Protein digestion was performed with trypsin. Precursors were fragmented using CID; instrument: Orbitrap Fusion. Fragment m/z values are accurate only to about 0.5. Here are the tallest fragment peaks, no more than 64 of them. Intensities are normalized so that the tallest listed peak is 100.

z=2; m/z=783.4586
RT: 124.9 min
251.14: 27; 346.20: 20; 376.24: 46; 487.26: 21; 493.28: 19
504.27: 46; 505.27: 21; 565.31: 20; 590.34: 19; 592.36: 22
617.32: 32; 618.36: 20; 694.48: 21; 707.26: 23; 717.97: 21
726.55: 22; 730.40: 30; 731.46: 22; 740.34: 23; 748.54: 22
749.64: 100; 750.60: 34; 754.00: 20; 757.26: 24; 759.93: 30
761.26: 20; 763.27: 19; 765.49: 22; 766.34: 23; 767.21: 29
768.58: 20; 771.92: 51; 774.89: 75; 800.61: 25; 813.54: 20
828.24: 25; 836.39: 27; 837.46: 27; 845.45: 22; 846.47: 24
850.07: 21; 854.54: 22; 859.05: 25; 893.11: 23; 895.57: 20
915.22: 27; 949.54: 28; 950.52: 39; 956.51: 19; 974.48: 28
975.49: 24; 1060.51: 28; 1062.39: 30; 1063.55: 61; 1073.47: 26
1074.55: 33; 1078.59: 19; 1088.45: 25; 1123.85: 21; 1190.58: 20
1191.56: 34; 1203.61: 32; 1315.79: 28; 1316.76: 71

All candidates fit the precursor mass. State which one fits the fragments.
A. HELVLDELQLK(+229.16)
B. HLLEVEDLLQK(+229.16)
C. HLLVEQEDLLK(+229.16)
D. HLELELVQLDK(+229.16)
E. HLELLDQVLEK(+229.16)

B - HLLEVEDLLQK(+229.16). Totals of matched b and y ions: 10 for A, 15 for B, 7 for C, 6 for D and 9 for E.

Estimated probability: 0.99
Fragment assignments:
b(2) 251.14
b(3)-H2O 346.20
y(1) 376.24
y(2)-NH3 487.26
b(4) 493.28
y(2) 504.27
y(2) iso1 505.27
b(5) 592.36
y(3) 617.32
y(4) 730.40
prec-H2O^2 774.89
b(7) 836.39
y(5) 845.45
b(8) 949.54
y(6)-H2O 956.51
y(6) 974.48
y(7) 1073.47
b(10) 1190.58
y(9) 1315.79